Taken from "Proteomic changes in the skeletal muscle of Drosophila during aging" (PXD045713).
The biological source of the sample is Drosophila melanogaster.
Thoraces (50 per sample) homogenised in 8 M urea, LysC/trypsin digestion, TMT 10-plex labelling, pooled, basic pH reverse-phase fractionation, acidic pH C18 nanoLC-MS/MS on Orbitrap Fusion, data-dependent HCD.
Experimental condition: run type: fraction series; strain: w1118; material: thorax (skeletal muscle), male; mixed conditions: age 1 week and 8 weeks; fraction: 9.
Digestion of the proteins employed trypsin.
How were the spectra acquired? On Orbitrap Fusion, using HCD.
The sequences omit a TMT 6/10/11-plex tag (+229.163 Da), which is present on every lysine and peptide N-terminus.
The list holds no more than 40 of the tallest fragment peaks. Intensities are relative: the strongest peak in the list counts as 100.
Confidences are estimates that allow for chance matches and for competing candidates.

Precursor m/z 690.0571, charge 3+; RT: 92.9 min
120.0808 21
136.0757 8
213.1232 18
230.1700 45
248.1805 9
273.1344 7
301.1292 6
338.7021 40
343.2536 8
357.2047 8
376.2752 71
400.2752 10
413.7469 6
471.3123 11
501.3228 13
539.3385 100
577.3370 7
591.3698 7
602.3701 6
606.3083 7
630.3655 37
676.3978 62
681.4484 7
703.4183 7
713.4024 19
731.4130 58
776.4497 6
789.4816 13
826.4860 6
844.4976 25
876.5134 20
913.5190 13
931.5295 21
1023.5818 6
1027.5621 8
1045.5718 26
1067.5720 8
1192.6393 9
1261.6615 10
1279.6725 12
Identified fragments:
  376.2752 y(1) +K
  539.3385 y(2) +Y
  676.3978 y(3) +H
  338.7021 y(3)^2
  789.4816 y(4) +I
  876.5134 y(5) +S
  1023.5818 y(6) +F
  400.2752 b(2) +GL
  501.3228 b(3) +T
  630.3655 b(4) +E
  731.4130 b(5) +T
  844.4976 b(6) +L
  931.5295 b(7) +S
  1045.5718 b(8) +N
  1192.6393 b(9) +F
  1279.6725 b(10) +S
  713.4024 b(5)-H2O
  826.4860 b(6)-H2O
  913.5190 b(7)-H2O
  1027.5621 b(8)-H2O
  1261.6615 b(10)-H2O
  602.3701 a(4)
  703.4183 a(5)
  273.1344 HY-CO internal
  301.1292 HY internal
  120.0808 imm(F)
  136.0757 imm(Y)
  230.1700 whole tag
Proposed sequence: GLTETLSNFSIHYK (confidence 99%)
Modified residues: only the fixed ones
Calculated mass: 2067.1406 Da
Precursor mass error: +4.3 ppm
Explained intensity: 87%
Neutral mass: 2067.149 Da